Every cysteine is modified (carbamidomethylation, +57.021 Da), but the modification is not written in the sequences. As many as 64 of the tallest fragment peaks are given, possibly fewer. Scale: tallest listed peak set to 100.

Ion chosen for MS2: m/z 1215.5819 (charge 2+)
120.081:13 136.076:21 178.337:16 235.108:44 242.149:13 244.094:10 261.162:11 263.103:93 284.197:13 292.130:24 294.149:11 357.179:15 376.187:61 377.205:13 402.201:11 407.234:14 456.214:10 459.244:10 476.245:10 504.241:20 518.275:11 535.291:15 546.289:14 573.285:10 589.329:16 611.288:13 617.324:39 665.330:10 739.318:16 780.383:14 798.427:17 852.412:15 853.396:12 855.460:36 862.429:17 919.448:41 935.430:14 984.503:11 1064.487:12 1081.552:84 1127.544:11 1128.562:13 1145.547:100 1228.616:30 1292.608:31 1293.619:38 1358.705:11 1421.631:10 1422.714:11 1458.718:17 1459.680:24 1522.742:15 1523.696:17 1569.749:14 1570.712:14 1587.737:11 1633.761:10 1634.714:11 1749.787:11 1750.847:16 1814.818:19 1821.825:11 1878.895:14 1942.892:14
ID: DFLLGAYQTEFPEGPTEQLM[+15.9949]K
Confidence: 99%
Modified residues: oxidation on M20; Intensity explained: 63%; Bonds covered: 12 of 20; Protein: Bifunctional epoxide hydrolase 2 (Ephx2, P34914); Position in protein: 35-55; Species: Mus musculus; Measured neutral mass: 2429.149 Da; Order not fixed by the main ion series: D1-F2, L4-G5, Q8-E10, P12-E13, P15-E17, M20-K21
Interpreted peaks:
- 1145.55: y10
- 263.10: b2
- 1081.55: y10-CH4SO
- 376.19: b3
- 235.11: a2
- 919.45: y8
- 617.32: b6
- 1293.62: y11 M+1
- 855.46: y8-CH4SO
- 1292.61: y11
- 1228.62: y11-CH4SO
- 292.13: int. YQ
- 136.08: Y immonium
- 862.43: y7
- 589.33: a6
- 535.29: y4
- 407.23: y3
- 780.38: b7
- 546.29: b5
- 120.08: F immonium
- 242.15: int. QL
- 284.20: int. LLG
- 294.15: y2
- 1127.54: y10-H2O
- 1749.79: b16-NH3
- 984.50: y9-CH4SO
- 1633.76: y14-NH3
- 573.29: y10 2+

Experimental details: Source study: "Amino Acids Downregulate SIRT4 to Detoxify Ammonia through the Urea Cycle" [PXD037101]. Taxonomy: Mus musculus. The sample: material: liver; extract: carbamyl-lysine peptide immunoenrichment. Cleavage enzyme: trypsin. Mass spectrometer Orbitrap Fusion Lumos, fragmentation HCD.